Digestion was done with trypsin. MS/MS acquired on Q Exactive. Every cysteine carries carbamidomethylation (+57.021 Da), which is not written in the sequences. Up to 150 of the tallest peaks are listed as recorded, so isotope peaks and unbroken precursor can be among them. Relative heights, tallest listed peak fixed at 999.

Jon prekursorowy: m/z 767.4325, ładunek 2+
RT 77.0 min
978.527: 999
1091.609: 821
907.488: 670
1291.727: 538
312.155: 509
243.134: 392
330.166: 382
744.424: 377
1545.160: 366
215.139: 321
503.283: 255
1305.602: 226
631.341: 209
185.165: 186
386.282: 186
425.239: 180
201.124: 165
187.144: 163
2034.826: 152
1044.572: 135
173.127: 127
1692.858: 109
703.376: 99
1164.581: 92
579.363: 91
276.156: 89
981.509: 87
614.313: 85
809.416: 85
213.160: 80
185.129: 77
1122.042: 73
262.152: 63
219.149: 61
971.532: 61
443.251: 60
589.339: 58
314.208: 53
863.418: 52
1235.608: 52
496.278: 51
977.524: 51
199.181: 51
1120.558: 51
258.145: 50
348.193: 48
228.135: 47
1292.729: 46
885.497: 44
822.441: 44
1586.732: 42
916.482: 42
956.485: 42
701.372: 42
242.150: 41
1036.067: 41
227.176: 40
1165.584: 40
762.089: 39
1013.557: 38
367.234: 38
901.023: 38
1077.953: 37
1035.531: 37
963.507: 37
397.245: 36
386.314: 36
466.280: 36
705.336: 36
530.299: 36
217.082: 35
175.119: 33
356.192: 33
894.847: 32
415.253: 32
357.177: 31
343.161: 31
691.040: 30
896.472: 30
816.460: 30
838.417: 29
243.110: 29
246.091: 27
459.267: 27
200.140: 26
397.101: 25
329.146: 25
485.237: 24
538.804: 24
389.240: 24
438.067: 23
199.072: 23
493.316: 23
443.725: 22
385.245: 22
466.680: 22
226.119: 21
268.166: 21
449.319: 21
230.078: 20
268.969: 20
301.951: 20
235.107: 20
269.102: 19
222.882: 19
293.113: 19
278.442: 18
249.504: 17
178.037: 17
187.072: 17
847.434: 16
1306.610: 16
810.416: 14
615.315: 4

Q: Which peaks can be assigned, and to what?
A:
276.156 y2 +EK
389.240 y3 +I
503.283 y4 +N
631.341 y5 +Q
744.424 y6 +L
907.488 y7 +Y
978.527 y8 +A
1091.609 y9 +L
1291.727 y11 +SI
243.134 b2 +IE
330.166 b3 +S
443.251 b4 +I
258.145 y2-H2O
614.313 y5-NH3
312.155 b3-H2O
425.239 b4-H2O
215.139 a2
415.253 a4
173.127 internal SI-CO
185.129 internal LA
199.072 internal ES-H2O
199.181 internal IL-CO
200.140 internal NI-CO
201.124 internal SI
217.082 internal ES
227.176 internal IL
228.135 internal NI
235.107 internal AY
242.150 internal LQ
243.110 internal QN
314.208 internal SIL
348.193 internal LAY
356.192 internal LQN
357.177 internal NIE
385.245 internal SILA
485.237 internal QNIE
615.315 y5-NH3 M+1
1292.729 y11 M+1

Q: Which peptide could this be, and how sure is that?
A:
1) IESILAYLQNIEK (confident, 99%)

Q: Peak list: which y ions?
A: y2, y3, y4, y5, y6, y7, y8, y9 and y11.

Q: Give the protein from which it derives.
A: endopeptidase La (FUT82_01000, A0AAE6M5Z7, Treponema phagedenis), residues 292 to 304 (not unique: other genes encoding it, 1).

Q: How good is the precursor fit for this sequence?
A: Since the calculated m/z is 767.4298, the error works out to +3.5 ppm.

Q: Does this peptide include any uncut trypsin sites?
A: None present.